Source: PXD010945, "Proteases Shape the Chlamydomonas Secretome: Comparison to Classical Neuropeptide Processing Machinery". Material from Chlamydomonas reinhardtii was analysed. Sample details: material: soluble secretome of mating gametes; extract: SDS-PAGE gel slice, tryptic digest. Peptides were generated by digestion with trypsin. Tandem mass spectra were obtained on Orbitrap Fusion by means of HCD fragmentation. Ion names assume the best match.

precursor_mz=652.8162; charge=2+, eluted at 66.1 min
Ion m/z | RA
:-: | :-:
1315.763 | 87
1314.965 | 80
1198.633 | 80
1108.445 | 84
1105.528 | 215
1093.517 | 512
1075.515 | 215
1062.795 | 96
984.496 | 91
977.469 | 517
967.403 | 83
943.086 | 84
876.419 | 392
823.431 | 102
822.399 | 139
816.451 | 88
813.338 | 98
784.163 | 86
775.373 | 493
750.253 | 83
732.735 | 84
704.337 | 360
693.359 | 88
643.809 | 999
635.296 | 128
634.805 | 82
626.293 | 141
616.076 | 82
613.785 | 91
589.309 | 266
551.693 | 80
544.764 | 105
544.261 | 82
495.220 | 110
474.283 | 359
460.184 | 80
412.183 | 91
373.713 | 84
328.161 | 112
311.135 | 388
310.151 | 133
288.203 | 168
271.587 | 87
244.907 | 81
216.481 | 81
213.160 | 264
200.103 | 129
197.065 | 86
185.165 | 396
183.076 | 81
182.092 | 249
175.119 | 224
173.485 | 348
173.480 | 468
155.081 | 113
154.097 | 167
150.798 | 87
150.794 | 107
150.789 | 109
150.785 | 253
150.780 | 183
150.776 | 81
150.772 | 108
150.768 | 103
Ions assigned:
175.119,y1 +R
288.203,y2 +L
474.283,y3 +W
589.309,y4 +D
704.337,y5 +D
775.373,y6 +A
876.419,y7 +T
977.469,y8 +T
1105.528,y9 +Q
200.103,b2 +QA
328.161,b3 +Q
544.261,y9-H2O²⁺
182.092,b2-H2O
183.076,b2-NH3
310.151,b3-H2O
311.135,b3-NH3
412.183,b4-NH3
813.338,b8-H2O
643.809,p-H2O²⁺
544.764,y9-H2O²⁺ isotope
ID: QAQTTADDWLR (99%)
Monoisotopic mass: 1303.6157 Da
Intensity explained: 47%
Protein match: Chloroplast vesicle-inducing protein in plastids 1 (CHLRE_13g583550v5, Q66YD0)